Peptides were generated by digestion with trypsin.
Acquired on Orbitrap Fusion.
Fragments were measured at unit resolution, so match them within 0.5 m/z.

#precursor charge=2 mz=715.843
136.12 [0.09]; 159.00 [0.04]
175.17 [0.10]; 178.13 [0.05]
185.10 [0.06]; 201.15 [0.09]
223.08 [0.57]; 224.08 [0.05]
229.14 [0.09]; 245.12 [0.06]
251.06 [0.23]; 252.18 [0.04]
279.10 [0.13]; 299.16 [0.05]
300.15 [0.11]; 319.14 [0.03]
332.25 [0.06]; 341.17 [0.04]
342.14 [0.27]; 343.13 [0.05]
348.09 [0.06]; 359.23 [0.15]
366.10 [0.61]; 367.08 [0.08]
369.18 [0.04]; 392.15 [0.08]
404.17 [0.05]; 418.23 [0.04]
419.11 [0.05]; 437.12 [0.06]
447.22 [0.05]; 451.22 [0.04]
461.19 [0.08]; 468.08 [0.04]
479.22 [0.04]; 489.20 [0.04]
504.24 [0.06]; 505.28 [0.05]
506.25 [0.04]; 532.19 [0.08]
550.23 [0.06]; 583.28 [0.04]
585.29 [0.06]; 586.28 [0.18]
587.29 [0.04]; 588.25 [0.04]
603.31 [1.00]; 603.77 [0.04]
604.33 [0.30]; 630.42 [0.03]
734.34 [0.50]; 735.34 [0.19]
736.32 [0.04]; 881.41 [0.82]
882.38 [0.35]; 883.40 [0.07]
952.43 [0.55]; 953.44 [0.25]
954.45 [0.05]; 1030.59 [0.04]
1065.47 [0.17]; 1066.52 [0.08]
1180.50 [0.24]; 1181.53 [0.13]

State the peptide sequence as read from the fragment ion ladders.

With m/z 715.843 and charge 2+, the precursor has a neutral mass of 1429.671 Da.

The y ions, taken from the C-terminus, build up from water plus a proton (19.018):
y1 175.17: +156.15 = R
y3 359.23: +184.06 = possibly A + L/I, or P + S (order not shown)
y4 506.25: +147.02 = F
y5 603.31: +97.06 = P
y6 734.34: +131.03 = M
y7 881.41: +147.07 = F
y8 952.43: +71.02 = A
y9 1065.47: +113.04 = L/I
y10 1180.50: +115.03 = D
How far from the last y ion to MH+? 250.18 = possibly H + L/I, or S + Y (order not shown)

b series, N-terminal end first, starting from the mass of a proton (1.007):
b2 251.06: +250.05 = possibly H + L/I, or S + Y (order not shown)
b3 366.10: +115.04 = D
b4 479.22: +113.12 = L/I
b5 550.23: +71.01 = A

So far the sequence reads [gap 250.05]DLAFMPF[gap 184.06]R, with masses in place of the unread parts. Any L could be I.

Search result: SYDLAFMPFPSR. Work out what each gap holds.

Gap 250.05 -> SY (250.095)
Gap 184.06 -> PS (184.085)
Peptide mass: 1429.670 Da (calculated).

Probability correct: 99%
Assigned peaks:
mz,ion
175.17,y1
359.23,y3
506.25,y4
603.31,y5
734.34,y6
881.41,y7
952.43,y8
1065.47,y9
1180.50,y10
251.06,b2
366.10,b3
479.22,b4
550.23,b5
245.12,y2-NH3
341.17,y3-H2O
342.14,y3-NH3
489.20,y4-NH3
585.29,y5-H2O
586.28,y5-NH3
348.09,b3-H2O
461.19,b4-H2O
532.19,b5-H2O
223.08,a2
451.22,a4
136.12,imm(Y)
367.08,b3 isotope
587.29,y5-NH3 isotope
735.34,y6 isotope
882.38,y7 isotope
953.44,y8 isotope
1066.52,y9 isotope
1181.53,y10 isotope